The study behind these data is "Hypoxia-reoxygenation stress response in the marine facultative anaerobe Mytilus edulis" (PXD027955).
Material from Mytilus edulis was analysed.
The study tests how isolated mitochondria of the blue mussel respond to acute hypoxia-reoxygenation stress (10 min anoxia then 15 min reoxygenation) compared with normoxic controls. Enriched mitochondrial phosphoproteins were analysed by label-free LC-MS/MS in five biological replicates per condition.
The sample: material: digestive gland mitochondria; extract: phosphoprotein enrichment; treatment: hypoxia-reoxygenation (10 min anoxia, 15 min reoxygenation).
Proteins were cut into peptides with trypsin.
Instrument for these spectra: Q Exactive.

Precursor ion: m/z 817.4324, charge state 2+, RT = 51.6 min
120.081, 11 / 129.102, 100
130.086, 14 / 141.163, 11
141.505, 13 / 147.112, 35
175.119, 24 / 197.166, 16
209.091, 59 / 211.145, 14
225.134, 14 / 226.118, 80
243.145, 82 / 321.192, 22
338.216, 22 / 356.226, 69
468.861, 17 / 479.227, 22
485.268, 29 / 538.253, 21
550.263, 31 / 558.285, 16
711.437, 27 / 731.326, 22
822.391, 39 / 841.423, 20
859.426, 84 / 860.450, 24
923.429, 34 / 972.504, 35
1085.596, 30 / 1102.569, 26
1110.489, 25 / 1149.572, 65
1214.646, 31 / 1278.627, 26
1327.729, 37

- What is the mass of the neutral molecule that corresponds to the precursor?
  From (m/z − 1.00728) × 2 we get 1632.850 Da.

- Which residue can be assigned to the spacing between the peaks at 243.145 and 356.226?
  The difference is 113.081, which corresponds to leucine or isoleucine (L/I), residue mass 113.084.

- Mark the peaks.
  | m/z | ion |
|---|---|
| 129.102 | y1-H2O |
| 130.086 | y1-NH3 |
| 147.112 | y1 |
| 225.134 | b2-H2O |
| 226.118 | b2-NH3 |
| 243.145 | b2 |
| 338.216 | b3-H2O |
| 356.226 | b3 |
| 485.268 | b4 |
| 550.263 | y5 |
| 711.437 | b6 |
| 923.429 | y9 |
| 1149.572 | y11 |
| 1278.627 | y12 |

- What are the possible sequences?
    NKLELLTGSQSANMK - 0.99

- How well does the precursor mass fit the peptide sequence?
  Theoretical m/z = 817.4325, thus error = -0.2 ppm.

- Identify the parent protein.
  TBCB (MEDL_68727, A0A8S3VQ39), residues 40 to 54.